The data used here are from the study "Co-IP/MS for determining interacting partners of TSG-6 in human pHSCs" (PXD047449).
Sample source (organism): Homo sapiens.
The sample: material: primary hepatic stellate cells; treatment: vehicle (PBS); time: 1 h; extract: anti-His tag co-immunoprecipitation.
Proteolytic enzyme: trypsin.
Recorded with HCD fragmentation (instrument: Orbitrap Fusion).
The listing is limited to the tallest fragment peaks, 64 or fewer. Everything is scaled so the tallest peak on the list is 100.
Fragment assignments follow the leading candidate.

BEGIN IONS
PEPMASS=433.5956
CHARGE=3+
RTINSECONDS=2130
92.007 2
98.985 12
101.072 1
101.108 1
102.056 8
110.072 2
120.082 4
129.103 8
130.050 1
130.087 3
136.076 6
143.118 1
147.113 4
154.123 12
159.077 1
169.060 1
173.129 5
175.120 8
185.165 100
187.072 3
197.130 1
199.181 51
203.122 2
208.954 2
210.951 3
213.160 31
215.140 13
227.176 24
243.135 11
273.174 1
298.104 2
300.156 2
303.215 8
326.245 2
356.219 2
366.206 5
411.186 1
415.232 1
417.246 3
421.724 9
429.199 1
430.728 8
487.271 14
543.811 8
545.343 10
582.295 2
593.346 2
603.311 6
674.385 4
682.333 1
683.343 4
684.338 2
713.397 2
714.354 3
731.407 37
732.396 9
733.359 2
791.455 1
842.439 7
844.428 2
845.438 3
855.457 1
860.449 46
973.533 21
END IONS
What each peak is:
175.120 y1
545.343 y4
273.174 y4²⁺
731.407 y6
366.206 y6²⁺
860.449 y7
430.728 y7²⁺
973.533 y8
487.271 y8²⁺
593.346 y10²⁺
227.176 b2
326.245 b3
713.397 y6-H2O
842.439 y7-H2O
421.724 y7-H2O²⁺
199.181 a2
159.077 internal AD-CO
185.165 internal LV-CO
187.072 internal AD
213.160 internal LV
215.140 internal LE-CO
243.135 internal LE
429.199 internal LEAD
101.108 K immonium
102.056 E immonium
Potential peptides:
1) ILVLEADEKIR [0.60]
2) ILVELADEKIR [0.10]
3) something unlisted [0.30]
The order of two neighbouring residues is in doubt.